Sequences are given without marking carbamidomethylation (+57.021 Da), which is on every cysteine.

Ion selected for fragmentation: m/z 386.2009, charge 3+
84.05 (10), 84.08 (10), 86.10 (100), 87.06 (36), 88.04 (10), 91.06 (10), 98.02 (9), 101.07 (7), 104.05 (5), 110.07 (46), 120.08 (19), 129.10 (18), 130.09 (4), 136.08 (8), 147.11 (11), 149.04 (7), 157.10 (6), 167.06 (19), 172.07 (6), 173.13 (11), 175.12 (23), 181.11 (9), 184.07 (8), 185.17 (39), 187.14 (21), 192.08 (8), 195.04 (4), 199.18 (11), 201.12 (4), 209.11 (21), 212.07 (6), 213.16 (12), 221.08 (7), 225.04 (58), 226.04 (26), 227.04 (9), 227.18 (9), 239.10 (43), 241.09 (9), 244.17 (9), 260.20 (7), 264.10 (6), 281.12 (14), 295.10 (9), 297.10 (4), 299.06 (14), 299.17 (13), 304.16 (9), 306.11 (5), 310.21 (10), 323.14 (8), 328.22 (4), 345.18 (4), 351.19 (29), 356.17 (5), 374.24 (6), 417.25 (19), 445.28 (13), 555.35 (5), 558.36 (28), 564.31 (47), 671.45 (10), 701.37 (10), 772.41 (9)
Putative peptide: NNGVAHFLER, 0.99
PTMs: none
Molecular formula: C50H77N17O15
Mass error: +2.0 ppm
Share of listed intensity explained: 38%
Cleavages seen: 6 of 9
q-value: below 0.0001
Residues whose order the peaks leave open: N1-V4
Labelled peaks: 175.12 y1, 304.16 y2, 417.25 y3, 564.31 y4, 701.37 y5, 351.19 y5^2, 772.41 y6, 212.07 b2-NH3, 87.06 a1, 356.17 internal-AHF, 84.05 immonium E-H2O, 86.10 immonium L/I, 110.07 immonium H, 120.08 immonium F

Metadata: Enzyme: trypsin. The peptide ions were fragmented by HCD.